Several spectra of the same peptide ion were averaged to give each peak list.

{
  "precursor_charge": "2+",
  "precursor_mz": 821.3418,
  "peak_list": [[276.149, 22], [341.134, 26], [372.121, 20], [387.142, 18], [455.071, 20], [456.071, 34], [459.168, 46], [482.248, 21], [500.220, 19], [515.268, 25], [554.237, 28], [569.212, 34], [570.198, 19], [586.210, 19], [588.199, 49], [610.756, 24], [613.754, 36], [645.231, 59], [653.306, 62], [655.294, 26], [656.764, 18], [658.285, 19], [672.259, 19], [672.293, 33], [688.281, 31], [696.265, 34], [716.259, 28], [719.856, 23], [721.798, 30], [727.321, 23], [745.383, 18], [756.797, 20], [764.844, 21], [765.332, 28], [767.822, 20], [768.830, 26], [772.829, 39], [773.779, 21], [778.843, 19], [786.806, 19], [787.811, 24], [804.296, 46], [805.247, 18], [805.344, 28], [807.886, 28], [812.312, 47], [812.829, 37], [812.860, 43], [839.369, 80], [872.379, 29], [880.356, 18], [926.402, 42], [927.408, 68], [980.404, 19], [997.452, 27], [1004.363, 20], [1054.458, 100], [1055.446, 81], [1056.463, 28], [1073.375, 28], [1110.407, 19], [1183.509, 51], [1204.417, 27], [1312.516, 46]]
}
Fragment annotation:
* 276.149 = y2 +EK
* 554.237 = y4 +DY
* 653.306 = y5 +V
* 839.369 = y7 +GE
* 926.402 = y8 +S
* 997.452 = y9 +A
* 1054.458 = y10 +G
* 1183.509 = y11 +E
* 1312.516 = y12 +E
* 656.764 = y12(2+)
* 459.168 = b4
* 588.199 = b5 +E
* 645.231 = b6 +G
* 716.259 = b7 +A
* 765.332 = y6-17
* 980.404 = y9-17
* 570.198 = b5-18
* 812.312 = precursor-18(2+)
* 812.829 = precursor-17(2+)
* 387.142 = internal-EEGA
* 1055.446 = y10 iso1
* 1056.463 = y10 iso2
Proposed peptide: AEEEEGASGEVDYEK
Chance of being right: 0.99
Other candidates: n/a
Modified residues: none; Chemical formula: C67H100N16O32; Bond coverage: 9 of 14; Order taken from the database: A1-E3, G9-E10, D12-Y13, E14-K15

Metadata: Source organism: Zea mays. Fragmentation used: CID.